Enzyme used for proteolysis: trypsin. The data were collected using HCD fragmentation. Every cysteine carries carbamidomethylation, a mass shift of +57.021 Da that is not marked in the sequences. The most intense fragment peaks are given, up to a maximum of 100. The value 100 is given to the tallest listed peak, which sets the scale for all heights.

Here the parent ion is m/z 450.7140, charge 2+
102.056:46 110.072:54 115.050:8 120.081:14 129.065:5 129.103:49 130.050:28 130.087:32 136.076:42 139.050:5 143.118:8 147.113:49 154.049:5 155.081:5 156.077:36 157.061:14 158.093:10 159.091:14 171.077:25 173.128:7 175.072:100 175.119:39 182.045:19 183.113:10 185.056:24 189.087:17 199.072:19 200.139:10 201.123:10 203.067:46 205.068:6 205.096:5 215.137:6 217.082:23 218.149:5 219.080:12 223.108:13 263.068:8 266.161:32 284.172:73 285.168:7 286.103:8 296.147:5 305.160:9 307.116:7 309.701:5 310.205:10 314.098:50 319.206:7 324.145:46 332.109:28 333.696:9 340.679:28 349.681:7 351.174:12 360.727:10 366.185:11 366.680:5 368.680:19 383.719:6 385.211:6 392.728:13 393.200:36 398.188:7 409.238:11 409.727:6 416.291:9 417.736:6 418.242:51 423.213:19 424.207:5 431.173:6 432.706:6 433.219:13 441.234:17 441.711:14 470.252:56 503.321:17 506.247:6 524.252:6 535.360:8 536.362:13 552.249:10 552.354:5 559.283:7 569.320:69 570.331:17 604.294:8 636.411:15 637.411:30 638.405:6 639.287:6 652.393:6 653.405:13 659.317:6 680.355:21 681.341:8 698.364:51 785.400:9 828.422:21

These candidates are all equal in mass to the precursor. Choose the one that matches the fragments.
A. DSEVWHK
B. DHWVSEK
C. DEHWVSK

A
Ion types: b and y; matched: 12 for A, 3 for B and 3 for C.

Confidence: 99%
Peak identities: 102.056 = imm(E), 110.072 = imm(H), 129.103 = y1-H2O, 130.087 = y1-NH3, 147.113 = y1, 159.091 = imm(W), 175.072 = a2, 185.056 = b2-H2O, 189.087 = internal-SE-CO, 199.072 = internal-SE-H2O, 203.067 = b2, 217.082 = internal-SE, 266.161 = y2-H2O, 284.172 = y2, 285.168 = y4^2, 314.098 = b3-H2O, 324.145 = internal-WH, 332.109 = b3, 340.679 = y5-H2O^2, 349.681 = y5^2, 393.200 = y6^2, 423.213 = internal-VWH, 431.173 = b4, 441.711 = p-H2O^2, 470.252 = y3, 569.320 = y4, 680.355 = y5-H2O, 681.341 = y5-NH3, 698.364 = y5, 785.400 = y6